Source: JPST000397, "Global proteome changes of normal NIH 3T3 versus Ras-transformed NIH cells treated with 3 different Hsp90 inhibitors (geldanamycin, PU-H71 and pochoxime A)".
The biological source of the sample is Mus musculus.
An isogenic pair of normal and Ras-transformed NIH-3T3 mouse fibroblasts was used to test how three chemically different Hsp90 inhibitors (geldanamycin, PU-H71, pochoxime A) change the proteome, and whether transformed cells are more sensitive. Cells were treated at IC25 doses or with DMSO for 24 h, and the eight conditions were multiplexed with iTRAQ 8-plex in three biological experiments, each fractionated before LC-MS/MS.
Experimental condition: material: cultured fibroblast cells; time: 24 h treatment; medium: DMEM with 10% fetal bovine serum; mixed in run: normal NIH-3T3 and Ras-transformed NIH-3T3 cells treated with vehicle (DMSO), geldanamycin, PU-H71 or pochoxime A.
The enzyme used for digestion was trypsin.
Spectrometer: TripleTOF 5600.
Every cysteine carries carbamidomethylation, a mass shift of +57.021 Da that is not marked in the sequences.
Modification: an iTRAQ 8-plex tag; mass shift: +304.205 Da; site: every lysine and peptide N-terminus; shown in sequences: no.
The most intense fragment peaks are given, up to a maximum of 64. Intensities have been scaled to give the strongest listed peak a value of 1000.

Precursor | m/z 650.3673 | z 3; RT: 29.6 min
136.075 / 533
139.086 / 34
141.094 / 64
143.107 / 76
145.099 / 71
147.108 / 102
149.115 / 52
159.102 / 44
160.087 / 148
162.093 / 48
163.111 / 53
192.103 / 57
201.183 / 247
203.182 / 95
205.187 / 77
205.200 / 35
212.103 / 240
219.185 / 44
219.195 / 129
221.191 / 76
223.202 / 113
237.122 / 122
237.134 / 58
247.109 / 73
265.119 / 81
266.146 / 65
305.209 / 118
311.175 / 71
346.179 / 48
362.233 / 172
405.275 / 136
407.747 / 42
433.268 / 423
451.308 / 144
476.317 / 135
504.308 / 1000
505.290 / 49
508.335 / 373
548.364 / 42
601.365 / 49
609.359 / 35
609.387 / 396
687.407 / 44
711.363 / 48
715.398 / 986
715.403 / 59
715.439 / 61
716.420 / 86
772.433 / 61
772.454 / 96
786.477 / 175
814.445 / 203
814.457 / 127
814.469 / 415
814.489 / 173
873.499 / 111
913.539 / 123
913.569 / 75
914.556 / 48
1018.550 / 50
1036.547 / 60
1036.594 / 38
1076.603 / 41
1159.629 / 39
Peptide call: GAAPNVVYTYTGK - 0.99
Modified residues: only the fixed ones
Molecular formula: C75[13C]14H141N21[15N]2O25
Mass error: -4.0 ppm
Explained intensity: 54%
Cleavages seen: 11 of 12
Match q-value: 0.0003
From protein: Cleavage and polyadenylation specificity factor subunit 6 (Cpsf6, Q6NVF9)
Residues: 67-79
Matched peaks: b3 at 504.308, immonium Y at 136.075, b2 at 433.268, b6 at 814.469, y3 at 609.387, y2 at 508.335, internal PN at 212.103, a6 at 786.477, b1 at 362.233, a2 at 405.275, a3 at 476.317, b7 at 913.539, internal YT-CO at 237.122, y5 at 873.499, y4 at 772.454, internal YT at 265.119, internal YT-H2O at 247.109, y6 at 1036.547, b5 at 715.403, y6-H2O at 1018.550, b4 at 601.365, a5 at 687.407, b8 at 1076.603, b9-H2O at 1159.629